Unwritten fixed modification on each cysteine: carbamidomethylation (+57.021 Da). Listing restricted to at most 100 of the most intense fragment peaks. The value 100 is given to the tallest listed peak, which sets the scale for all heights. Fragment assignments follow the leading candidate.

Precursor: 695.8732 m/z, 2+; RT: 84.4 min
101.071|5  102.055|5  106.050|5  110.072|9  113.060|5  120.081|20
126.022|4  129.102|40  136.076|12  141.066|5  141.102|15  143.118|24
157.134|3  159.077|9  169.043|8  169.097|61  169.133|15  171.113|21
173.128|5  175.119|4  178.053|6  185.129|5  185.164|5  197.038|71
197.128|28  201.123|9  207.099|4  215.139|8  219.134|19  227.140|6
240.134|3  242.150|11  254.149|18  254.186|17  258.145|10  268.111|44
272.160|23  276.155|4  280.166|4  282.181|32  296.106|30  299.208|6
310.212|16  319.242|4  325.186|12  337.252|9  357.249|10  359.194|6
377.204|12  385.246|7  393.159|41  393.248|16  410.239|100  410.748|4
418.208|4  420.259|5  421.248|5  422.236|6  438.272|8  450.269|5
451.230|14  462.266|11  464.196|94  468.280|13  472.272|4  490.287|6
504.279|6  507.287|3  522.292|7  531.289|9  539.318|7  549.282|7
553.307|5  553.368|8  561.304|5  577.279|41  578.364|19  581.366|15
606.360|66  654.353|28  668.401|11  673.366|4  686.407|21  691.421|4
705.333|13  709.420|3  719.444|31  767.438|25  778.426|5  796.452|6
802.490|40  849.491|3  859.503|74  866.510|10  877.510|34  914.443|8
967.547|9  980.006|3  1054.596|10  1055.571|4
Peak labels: 106.050 (y1 +S); 219.134 (y2 +L); 377.204 (y4 +SA); 490.287 (y5 +L); 185.129 (b2 +AL); 272.160 (b3 +S); 359.194 (b4 +S); 472.272 (b5 +L); 451.230 (b9++); 201.123 (y2-H2O); 254.149 (b3-H2O); 157.134 (a2); 102.055 (immonium E)
Match: ALSSLDKEGLSALS
Confidence: 0.90
Other contenders: n/a
Formula: C59H103N15O23; Calculated monoisotopic mass: 1389.7351 Da; Precursor error: -2.4 ppm; Intensity explained: 8%; Backbone bonds with an ion: 8 of 13; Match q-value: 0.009; Protein: Protein TANC1 (Tanc1, Q0VGY8); Residues: 1167-1180; Protein's organism: Mus musculus; Precursor neutral mass: 1389.732 Da

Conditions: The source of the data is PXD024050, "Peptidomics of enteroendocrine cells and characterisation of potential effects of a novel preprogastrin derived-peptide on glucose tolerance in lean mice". The sample under study is from Mus musculus. The samples were not digested with a protease. MS/MS acquired on Q Exactive.